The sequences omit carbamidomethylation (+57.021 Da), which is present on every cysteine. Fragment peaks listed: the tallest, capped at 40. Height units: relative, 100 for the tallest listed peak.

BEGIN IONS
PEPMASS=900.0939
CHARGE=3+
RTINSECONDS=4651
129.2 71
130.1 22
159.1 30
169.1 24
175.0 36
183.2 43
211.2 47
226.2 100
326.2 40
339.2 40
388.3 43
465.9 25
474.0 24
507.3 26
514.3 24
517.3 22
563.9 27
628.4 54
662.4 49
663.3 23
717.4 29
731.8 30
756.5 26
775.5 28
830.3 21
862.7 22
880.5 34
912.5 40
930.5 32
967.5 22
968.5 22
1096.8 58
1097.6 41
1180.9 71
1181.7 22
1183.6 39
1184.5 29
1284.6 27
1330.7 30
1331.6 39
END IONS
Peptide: WAEKHDYPVEIFDTSYAEEAGIK (prob. 0.98)
Modified residues: none
Elemental formula: C124H176N28O40
Theoretical neutral mass: 2697.2599 Da
Precursor mass error: +0.0 ppm
Neutral mass: 2697.260 Da
Order taken from the database: W1-Y7, E10-I11, D13-T14, A17-E18, A20-K23
Explained peaks:
- y1-H2O, 129.2
- b10++ or y6-H2O, 628.4
- y4, 388.3
- b7-H2O, 912.5
- y11, 1183.6
- y8, 880.5
- b7, 930.5
- y12, 1330.7
- y7, 717.4
- y11 isotope, 1184.5
- b9++, 563.9
- b7++, 465.9
- b8++, 514.3
- y9, 967.5
- y5, 517.3

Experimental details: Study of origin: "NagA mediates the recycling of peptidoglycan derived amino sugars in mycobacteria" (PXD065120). The sample was sourced from Mycolicibacterium smegmatis. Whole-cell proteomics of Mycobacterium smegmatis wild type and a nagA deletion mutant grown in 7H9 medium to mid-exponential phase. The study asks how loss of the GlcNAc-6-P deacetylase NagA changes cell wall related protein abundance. Experimental condition: material: whole cells; medium: Middlebrook 7H9; time: mid-exponential phase (OD600 0.8); genotype: nagA deletion mutant. Protein digestion was performed with trypsin. Mass spectrometer used: Orbitrap Fusion. Expect fragment mass errors of up to 0.5 m/z.